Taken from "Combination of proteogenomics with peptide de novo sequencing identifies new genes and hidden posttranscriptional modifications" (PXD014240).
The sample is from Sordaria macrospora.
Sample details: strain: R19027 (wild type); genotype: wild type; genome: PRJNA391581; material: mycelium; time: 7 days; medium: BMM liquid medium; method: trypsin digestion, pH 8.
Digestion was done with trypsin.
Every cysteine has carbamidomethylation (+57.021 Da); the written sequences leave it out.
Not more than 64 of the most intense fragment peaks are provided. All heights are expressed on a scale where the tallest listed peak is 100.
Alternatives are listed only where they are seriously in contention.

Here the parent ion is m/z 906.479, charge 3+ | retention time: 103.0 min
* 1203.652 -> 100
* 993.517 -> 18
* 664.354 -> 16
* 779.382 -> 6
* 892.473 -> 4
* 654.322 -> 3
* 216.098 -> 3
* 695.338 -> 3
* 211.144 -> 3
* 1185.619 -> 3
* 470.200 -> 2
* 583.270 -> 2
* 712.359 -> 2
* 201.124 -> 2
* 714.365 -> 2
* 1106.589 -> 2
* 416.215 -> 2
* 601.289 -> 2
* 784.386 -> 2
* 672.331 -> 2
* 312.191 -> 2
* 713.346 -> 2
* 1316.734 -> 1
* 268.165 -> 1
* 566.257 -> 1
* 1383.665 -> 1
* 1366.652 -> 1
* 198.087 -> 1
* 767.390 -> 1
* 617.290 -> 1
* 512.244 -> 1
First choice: SLNTNSIALNTGNTIPITLDGFVWR (prob. 90%)
Modified residues: none
Formula: C121H193N33O38
Monoisotopic mass: 2716.4184 Da
Matched intensity: 87%
Bonds covered: 10 of 24
Source protein: laccase (SMACR_06098, A0A8S8ZT16)
Protein's organism: Sordaria macrospora
Peak identities: y5 664.354, y6 779.382, y7 892.473, y8 993.517, y9 1106.589, y10 1203.652, y11 1316.734, b2 201.124, b4 416.215, b6 617.290, b5-H2O 512.244, b7-H2O 712.359, b7-NH3 713.346, b8-NH3 784.386, int. NT-H2O 198.087, int. IP 211.144, int. NT 216.098, int. TIP 312.191